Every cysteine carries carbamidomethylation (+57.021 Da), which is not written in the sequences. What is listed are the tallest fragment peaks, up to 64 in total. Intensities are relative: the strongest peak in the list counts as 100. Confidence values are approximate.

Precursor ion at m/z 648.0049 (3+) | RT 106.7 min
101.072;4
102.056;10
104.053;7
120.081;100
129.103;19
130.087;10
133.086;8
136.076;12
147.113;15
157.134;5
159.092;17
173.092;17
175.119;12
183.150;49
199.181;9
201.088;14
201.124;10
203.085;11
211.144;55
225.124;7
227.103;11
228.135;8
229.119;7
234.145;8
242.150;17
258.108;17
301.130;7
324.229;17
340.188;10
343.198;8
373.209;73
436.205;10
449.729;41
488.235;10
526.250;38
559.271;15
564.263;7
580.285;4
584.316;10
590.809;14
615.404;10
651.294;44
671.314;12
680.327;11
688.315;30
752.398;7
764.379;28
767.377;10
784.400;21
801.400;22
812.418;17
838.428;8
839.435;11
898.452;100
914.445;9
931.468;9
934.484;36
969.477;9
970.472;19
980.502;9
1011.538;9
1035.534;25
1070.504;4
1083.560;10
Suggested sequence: AEGLWNLFLPLEADPEK
Probability: 99%
Modifications: none | Molecular formula: C91H136N20O27 | Error: +2.3 ppm | Organism: Homo sapiens | Observed mass: 1940.993 Da
Fragment annotation: {"147.113": "y1 +K", "373.209": "y3 +PE", "488.235": "y4 +D", "559.271": "y5 +A", "688.315": "y6 +E", "801.400": "y7 +L", "898.452": "y8 +P", "449.729": "y8++", "1011.538": "y9 +L", "201.088": "b2 +AE", "258.108": "b3 +G", "671.314": "b6 +LWN", "784.400": "b7 +L", "931.468": "b8 +F", "129.103": "y1-H2O", "130.087": "y1-NH3", "767.377": "b7-NH3", "914.445": "b8-NH3", "173.092": "a2", "183.150": "internal-LP-CO", "211.144": "internal-LP", "227.103": "internal-PE", "228.135": "internal-NL", "301.130": "internal-WN", "324.229": "internal-LPL", "340.188": "internal-PLE", "526.250": "internal-PLEAD", "102.056": "Imm-E", "120.081": "Imm-F", "159.092": "Imm-W"}

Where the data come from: Sample from Homo sapiens. Sample conditions: material: kidney tissue; method: LC-MS/MS, Q Exactive HF. Proteolysis: trypsin. Fragmentation used: HCD.